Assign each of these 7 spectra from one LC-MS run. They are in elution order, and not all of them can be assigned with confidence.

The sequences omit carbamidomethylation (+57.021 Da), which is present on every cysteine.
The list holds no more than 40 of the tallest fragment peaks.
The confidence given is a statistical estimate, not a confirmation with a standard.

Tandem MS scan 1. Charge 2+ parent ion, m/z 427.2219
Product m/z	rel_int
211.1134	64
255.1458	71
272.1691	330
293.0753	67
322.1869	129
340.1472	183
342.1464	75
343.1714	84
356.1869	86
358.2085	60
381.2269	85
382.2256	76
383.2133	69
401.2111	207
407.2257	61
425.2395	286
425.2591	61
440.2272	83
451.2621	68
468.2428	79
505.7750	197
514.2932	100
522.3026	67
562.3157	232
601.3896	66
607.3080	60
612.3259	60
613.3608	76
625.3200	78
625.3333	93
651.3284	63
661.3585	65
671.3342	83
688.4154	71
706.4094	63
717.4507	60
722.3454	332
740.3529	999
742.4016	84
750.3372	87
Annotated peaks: y2 +PR 272.1691; y3 +E 401.2111; y4 +L 514.2932; y5 +E[Dehydrated] 625.3200; y6 +D 740.3529; b3 +IDE[Dehydrated] 340.1472; y2-NH3 255.1458; y6-H2O 722.3454
Peptide: IDE[Dehydrated]LEPR
Confidence: 0.75
Not ruled out: ID[Dehydrated]ELEPR (prob. 0.15)
The site of the modification is ambiguous.
Species: Homo sapiens

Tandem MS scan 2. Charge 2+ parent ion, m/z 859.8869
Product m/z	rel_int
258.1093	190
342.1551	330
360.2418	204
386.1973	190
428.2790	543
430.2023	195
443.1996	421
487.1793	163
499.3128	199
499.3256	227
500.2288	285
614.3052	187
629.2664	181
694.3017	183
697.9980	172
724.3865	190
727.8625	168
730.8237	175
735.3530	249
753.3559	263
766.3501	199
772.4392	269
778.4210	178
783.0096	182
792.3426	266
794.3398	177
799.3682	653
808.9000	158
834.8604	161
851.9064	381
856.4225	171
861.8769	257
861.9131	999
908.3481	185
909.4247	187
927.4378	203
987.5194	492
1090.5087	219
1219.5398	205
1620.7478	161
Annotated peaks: y2 +WH 342.1551; y3 +T 443.1996; y7 799.3682; y8 +Q 927.4378; y9 +Y 1090.5087; y10 +E 1219.5398; b4 500.2288; b5 +E 629.2664; b6 +Y 792.3426; y8-H2O 909.4247; y13-H2O++ 794.3398
Peptide: LEQEEYQGEGITWH
Confidence: 0.90
Backbone bonds with an ion: 6 of 13 | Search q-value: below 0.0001 | Species: Homo sapiens | Cleavage: one end was not made by the enzyme

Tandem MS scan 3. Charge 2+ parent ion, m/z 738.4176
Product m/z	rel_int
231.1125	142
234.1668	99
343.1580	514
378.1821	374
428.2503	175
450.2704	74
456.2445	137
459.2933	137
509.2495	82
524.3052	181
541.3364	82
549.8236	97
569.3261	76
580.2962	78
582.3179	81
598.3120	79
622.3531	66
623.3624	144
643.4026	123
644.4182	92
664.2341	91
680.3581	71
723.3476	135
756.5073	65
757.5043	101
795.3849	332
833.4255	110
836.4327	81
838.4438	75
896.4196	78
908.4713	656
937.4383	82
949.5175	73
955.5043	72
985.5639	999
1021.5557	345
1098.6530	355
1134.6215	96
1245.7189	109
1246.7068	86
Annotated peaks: y4 459.2933; y6 +AL 643.4026; y7 +I 756.5073; y9 +N[Deamidated]N 985.5639; y10 +I 1098.6530; y10++ 549.8236; y11 +F 1245.7189; y11++ 623.3624; b2 +MV 231.1125; b3 +F 378.1821; b7 833.4255; int(IN[Deamidated]N) 343.1580; int(IN[Deamidated]NI) 456.2445
Peptide: MVFIN[Deamidated]NIALAQIK
Confidence: 0.50
Not ruled out: MVFINN[Deamidated]IALAQIK (prob. 0.45)
The site of the modification is ambiguous.
Species: Homo sapiens

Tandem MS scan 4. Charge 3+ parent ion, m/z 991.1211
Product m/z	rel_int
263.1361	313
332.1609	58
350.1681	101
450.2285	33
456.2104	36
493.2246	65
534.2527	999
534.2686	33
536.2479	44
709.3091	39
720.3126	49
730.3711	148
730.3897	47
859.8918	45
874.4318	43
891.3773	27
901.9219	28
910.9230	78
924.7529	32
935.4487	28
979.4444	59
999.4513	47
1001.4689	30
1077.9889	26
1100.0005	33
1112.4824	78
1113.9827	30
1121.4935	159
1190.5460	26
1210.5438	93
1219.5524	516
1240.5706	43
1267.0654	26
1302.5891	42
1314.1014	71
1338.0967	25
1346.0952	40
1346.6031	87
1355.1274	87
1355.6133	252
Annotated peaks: y2 +PF 263.1361; y3 +S 350.1681; y5 +PS 534.2527; y7 +PV 730.3711; y9 +GS 874.4318; b4 493.2246; b15++ 859.8918; b19++ 1077.9889; b20++ +S 1121.4935; b22++ +PV 1219.5524; b25++ +PSS 1355.1274; y3-H2O 332.1609; b20-H2O++ 1112.4824; b22-H2O++ 1210.5438; b24-H2O++ 1302.5891; b25-H2O++ 1346.0952; b25-H2O++ isotope 1346.6031
Peptide: VEYTPYEEGLHSVDVTYDGSPVPSSPF
Confidence: 0.90
Backbone bonds with an ion: 8 of 26 | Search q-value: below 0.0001 | Species: Homo sapiens | Cleavage: one end was not made by the enzyme

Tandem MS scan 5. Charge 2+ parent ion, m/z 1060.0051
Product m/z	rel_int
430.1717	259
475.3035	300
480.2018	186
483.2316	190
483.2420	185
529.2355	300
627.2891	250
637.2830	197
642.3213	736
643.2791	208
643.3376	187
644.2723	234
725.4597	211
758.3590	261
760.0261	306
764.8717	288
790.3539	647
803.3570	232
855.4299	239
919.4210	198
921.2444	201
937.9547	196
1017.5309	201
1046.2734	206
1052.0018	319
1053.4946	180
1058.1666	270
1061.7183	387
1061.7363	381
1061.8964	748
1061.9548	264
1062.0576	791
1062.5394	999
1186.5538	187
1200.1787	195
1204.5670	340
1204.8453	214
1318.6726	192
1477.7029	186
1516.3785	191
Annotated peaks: y6 627.2891; y7 +Y 790.3539; y11 1204.5670; y13 +CI 1477.7029; b3 +EWN 430.1717; b4 +V 529.2355; b5 +I 642.3213; y11-H2O 1186.5538
Peptide: EWNVICITDVVYNHTAAN
Confidence: 0.60

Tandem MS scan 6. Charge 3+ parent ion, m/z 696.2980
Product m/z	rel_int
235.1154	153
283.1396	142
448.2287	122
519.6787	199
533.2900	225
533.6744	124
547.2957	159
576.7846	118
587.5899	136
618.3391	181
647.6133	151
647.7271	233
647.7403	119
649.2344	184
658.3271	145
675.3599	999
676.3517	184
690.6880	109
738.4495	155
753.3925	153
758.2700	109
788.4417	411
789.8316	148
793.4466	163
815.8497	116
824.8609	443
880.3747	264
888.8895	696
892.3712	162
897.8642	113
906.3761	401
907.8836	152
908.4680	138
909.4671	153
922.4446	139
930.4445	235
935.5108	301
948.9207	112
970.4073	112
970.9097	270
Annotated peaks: y5 533.2900; y7 +FI 793.4466; y8 +D 908.4680; y14++ 824.8609; y15++ +Q 888.8895; y16++ +Y 970.4073; y14-H2O++ 815.8497; y15-NH3++ 880.3747; a2 283.1396; y8 isotope 909.4671
Peptide: FYQAEMEELDFISAVEK with a calcium ion in place of two protons (+37.947 Da); the site is not settled
Confidence: 0.40

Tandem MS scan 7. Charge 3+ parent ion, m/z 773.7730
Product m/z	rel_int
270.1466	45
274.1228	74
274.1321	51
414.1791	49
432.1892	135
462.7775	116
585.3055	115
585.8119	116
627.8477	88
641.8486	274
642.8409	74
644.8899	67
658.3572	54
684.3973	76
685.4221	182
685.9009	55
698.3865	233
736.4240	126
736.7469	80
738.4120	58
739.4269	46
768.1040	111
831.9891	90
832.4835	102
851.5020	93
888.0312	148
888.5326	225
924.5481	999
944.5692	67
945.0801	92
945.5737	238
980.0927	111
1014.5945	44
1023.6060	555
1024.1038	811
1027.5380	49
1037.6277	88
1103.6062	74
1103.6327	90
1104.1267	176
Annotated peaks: y6 685.4221; y9 +PAA 924.5481; y9++ 462.7775; y10 +I 1037.6277; y16++ 888.0312; y17++ +I 944.5692; y18++ +A 980.0927; y19++ +S 1023.6060; y20++ +C 1103.6327; b2 +IC 274.1228; b4 +SA 432.1892; b6 +II 658.3572; b10++ 585.3055; b11++ +L 641.8486; b12++ +I 698.3865; y7-NH3 739.4269; y19-H2O++ 1014.5945; b4-H2O 414.1791; b13-NH3++ 738.4120; parent-NH3+++ 768.1040; b10++ isotope 585.8119; y16++ isotope 888.5326; y19++ isotope 1024.1038; y20++ isotope 1104.1267
Peptide: ICSAIINLFHLIPAAPQTLVK
Confidence: 0.99
Backbone bonds with an ion: 10 of 20 | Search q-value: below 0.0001 | Species: Homo sapiens

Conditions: The sample originates from Homo sapiens. The sample: material: esophagogastric junction tissue. Protein digestion was performed with trypsin. The measurements were made on autoflex.